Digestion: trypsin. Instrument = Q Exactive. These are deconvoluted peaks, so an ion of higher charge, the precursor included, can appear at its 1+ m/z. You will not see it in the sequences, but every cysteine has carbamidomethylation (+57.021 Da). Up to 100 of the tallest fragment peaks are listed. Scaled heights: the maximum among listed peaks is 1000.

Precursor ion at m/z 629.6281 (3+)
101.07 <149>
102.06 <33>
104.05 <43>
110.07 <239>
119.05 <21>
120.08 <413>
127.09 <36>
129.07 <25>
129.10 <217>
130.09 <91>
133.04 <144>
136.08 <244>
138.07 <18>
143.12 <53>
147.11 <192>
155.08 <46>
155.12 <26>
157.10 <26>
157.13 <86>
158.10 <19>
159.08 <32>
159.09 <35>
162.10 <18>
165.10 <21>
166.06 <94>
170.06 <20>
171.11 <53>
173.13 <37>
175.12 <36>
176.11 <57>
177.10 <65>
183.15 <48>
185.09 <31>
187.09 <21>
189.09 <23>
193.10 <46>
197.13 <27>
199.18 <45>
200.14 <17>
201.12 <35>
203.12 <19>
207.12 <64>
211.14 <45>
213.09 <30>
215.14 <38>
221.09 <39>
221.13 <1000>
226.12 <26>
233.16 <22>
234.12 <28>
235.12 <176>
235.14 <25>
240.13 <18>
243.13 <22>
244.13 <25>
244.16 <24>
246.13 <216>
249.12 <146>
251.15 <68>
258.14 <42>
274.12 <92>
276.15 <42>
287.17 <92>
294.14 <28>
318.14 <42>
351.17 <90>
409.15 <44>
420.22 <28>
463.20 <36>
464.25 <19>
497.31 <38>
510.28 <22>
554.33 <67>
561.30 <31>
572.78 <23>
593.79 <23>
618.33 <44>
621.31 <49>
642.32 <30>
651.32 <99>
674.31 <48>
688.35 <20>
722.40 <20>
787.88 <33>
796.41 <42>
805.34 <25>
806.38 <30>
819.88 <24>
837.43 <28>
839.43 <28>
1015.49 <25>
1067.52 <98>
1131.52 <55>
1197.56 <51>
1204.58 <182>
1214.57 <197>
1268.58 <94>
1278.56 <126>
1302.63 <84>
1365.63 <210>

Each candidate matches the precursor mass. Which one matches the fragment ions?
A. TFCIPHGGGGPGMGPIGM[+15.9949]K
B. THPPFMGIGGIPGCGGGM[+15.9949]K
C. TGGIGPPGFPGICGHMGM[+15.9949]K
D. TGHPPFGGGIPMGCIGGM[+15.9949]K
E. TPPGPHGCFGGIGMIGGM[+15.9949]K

Option A. Matching the b and y ions to the spectrum gives 13 for A, 3 for B, 4 for C, 4 for D and 3 for E.

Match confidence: high
Ions assigned: 104.05 = immonium M, 110.07 = immonium H, 120.08 = immonium F, 129.10 = y1-H2O, 130.09 = y1-NH3, 133.04 = immonium C(cam), 147.11 = y1, 221.13 = a2, 249.12 = b2, 287.17 = y3-CH4SO, 294.14 = y2, 351.17 = y3, 409.15 = b3, 463.20 = int. PHGGGG, 464.25 = y4, 497.31 = y5-CH4SO, 554.33 = y6-CH4SO, 561.30 = y5, 618.33 = y6, 787.88 = y17-CH4SO 2+, 806.38 = y8, 819.88 = y17 2+, 1067.52 = y13-CH4SO, 1131.52 = y13, 1204.58 = y14-CH4SO, 1268.58 = y14, 1365.63 = y15